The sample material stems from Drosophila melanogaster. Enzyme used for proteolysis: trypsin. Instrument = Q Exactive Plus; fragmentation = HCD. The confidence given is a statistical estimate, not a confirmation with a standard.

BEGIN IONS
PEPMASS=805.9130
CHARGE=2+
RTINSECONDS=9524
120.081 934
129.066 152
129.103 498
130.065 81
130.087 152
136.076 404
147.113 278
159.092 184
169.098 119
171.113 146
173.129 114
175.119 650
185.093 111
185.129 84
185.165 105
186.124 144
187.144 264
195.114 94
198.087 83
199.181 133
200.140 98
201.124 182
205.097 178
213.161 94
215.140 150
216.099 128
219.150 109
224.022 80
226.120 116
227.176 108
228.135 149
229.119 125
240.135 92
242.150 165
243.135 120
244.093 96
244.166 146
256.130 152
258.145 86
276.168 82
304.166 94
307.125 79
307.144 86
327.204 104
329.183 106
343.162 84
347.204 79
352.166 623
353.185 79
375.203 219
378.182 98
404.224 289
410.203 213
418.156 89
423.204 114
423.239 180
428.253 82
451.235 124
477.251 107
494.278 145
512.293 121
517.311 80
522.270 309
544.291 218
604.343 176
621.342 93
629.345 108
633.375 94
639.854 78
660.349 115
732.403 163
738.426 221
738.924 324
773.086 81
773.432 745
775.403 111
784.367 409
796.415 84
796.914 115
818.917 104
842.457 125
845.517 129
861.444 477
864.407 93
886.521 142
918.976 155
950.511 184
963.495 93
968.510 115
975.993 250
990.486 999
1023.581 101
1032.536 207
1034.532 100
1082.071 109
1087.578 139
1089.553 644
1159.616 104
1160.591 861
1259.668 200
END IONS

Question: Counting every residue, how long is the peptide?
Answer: 15 amino acid residues.

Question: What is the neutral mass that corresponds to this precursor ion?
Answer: 1609.811 Da. Working: subtract the proton mass 1.00728 from the m/z, then multiply by 2.

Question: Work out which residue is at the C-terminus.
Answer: Arginine, symbol R.

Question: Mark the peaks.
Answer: y1 = 175.119 | y2 = 276.168 | y3 = 347.204 | y4 = 404.224 | y5 = 517.311 | y6 = 604.343 | y7 = 732.403 | y8 = 861.444 | y9 = 990.486 | y10 = 1089.553 | y11 = 1160.591 | y12 = 1259.668 | b2 = 205.097 | b3 = 352.166 | b4 = 451.235 | b5 = 522.270 | b6 = 621.342 | a4 = 423.239 | a5 = 494.278 | prec-H2O^2 = 796.914 | int. SLG-H2O = 240.135 | int. LGA = 242.150 | int. SLG = 258.145 | int. GFV = 304.166 | int. QSL = 329.183 | int. GFVA = 375.203 | imm. F = 120.081

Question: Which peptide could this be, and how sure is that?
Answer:
  FGFVAVQ[Deamidated]EQSLGATR, probability 0.99